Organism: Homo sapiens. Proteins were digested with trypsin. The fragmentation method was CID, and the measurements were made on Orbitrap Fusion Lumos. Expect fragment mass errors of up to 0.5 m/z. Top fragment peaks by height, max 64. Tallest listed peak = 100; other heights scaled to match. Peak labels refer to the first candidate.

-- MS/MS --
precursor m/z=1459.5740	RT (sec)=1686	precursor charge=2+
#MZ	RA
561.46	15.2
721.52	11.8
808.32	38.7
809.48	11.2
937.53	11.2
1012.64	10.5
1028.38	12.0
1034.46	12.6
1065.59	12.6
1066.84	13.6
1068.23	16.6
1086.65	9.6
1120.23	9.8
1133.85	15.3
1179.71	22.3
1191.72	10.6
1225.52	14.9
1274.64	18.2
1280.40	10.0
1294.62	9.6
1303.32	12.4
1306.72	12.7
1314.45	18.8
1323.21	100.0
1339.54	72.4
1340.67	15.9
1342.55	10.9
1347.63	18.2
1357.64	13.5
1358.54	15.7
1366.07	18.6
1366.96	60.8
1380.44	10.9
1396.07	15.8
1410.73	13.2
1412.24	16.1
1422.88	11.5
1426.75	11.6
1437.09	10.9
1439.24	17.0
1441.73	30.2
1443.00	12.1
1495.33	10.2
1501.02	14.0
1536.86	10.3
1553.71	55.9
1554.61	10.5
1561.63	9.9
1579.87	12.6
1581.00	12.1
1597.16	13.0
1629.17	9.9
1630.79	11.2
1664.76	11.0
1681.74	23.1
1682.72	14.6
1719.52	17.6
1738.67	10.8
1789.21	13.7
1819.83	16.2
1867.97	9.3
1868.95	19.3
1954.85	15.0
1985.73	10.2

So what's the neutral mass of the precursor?
Take the m/z, subtract 1.00728, multiply what remains by 2, and you get 2917.133 Da.

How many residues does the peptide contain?
Peptide length = 25 residues.

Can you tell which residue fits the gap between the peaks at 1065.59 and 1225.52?
A difference of 159.93 is observed; it matches cysteine (C) with carbamidomethylation, residue mass 160.03.

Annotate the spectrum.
[(561.46, "y4"), (808.32, "y6 +SC[+57.0215]"), (937.53, "y7 +E"), (1065.59, "y8 +Q"), (1225.52, "y9 +C[+57.0215]"), (1339.54, "y10 +N"), (1553.71, "y12 +VD"), (1681.74, "y13 +Q"), (1954.85, "y15 +SW"), (1274.64, "y21++"), (1323.21, "y22++ +P"), (1366.96, "y23++ +S"), (1579.87, "b15"), (1347.63, "b13-H2O"), (809.48, "y6 iso1"), (1340.67, "y10 iso1"), (1554.61, "y12 iso1"), (1581.00, "b15 iso1"), (1682.72, "y13 iso1")]

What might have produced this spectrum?
VSSPSTC[+57.0215]TGSSWQVDNC[+57.0215]QESC[+57.0215]C[+57.0215]EPR (confidence 99%)

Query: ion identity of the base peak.
The peak at m/z 1323.21 is y22++: the last 22 residues (PSTCTGSSWQVDNCQESCCEPR), charge 2+.

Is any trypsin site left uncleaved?
It has none.